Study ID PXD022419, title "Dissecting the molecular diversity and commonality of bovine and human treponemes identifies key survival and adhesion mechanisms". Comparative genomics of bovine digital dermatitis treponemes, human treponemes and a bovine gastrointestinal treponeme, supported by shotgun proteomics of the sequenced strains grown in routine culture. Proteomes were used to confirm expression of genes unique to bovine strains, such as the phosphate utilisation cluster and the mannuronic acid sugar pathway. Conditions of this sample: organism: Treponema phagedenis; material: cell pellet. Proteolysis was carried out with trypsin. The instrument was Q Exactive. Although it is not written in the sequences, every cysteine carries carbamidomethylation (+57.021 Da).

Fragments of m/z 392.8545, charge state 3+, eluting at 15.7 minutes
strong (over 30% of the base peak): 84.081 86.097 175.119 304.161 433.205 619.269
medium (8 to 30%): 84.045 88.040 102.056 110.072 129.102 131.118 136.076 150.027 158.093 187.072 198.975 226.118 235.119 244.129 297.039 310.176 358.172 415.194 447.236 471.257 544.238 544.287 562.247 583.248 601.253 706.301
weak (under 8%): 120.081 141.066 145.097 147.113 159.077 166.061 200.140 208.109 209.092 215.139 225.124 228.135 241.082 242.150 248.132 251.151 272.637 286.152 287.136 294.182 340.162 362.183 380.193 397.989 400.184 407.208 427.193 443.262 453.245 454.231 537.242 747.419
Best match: DKNLSGEEER [0.99]
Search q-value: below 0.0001
Protein match: Ribonuclease Y (rny, A0A0B7GVG2)
Location: 121-130
Residues the ladder does not order: D1-K2
Assigned peaks: 86.097 immonium L/I, 619.269 y5, 433.205 y3, 304.161 y2, 84.081 immonium K-NH3, 175.119 y1, 102.056 immonium E, 84.045 immonium E-H2O, 244.129 b2, 471.257 b4, 358.172 b3, 415.194 y3-H2O, 226.118 b2-H2O, 562.247 y4, 706.301 y6, 187.072 internal-GE, 601.253 y5-H2O, 544.238 y4-H2O, 88.040 a1, 158.093 y1-NH3, 454.231 b4-NH3, 159.077 internal-GE-CO, 340.162 b3-H2O, 228.135 internal-NL, 200.140 internal-NL-CO, 443.262 a4, 287.136 y2-NH3, 286.152 y2-H2O, 453.245 b4-H2O